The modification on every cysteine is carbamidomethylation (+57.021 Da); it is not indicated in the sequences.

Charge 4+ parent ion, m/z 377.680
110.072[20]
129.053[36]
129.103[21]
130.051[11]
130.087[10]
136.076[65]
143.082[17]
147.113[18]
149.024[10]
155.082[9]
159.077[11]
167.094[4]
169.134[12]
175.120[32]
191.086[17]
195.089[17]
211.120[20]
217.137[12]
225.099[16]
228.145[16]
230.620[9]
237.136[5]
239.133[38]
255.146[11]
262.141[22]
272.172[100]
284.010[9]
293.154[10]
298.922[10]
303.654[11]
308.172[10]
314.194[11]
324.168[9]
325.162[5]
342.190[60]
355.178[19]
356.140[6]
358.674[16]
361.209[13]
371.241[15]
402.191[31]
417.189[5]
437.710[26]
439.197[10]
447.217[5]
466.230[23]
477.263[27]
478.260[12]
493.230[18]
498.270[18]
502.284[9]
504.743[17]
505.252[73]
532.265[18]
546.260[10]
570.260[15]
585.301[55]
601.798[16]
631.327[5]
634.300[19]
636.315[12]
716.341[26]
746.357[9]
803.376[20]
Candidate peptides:
1. (ac)-GKNYEASMSHVDK (high, 90%)
Mods: acetylation on the N-terminus
Chemical formula: C63H98N18O23S
Monoisotopic mass: 1506.6773 Da
Share of listed intensity explained: 33%
Backbone bonds with an ion: 8 of 12
Residues whose order the peaks leave open: G1-E5
Fragment annotation: 110.072 -> imm(H), 129.103 -> y1-H2O, 130.087 -> y1-NH3, 136.076 -> imm(Y), 147.113 -> y1, 262.141 -> y2, 293.154 -> y5++, 324.168 -> b3-H2O, 356.140 -> int(MSH), 358.674 -> y6++, 361.209 -> y3, 402.191 -> y7++, 437.710 -> y8++, 439.197 -> int(SHVD), 493.230 -> y9-H2O++, 498.270 -> y4, 585.301 -> y5, 716.341 -> y6, 803.376 -> y7

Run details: The sample material stems from Homo sapiens. Fragmentation was carried out by HCD.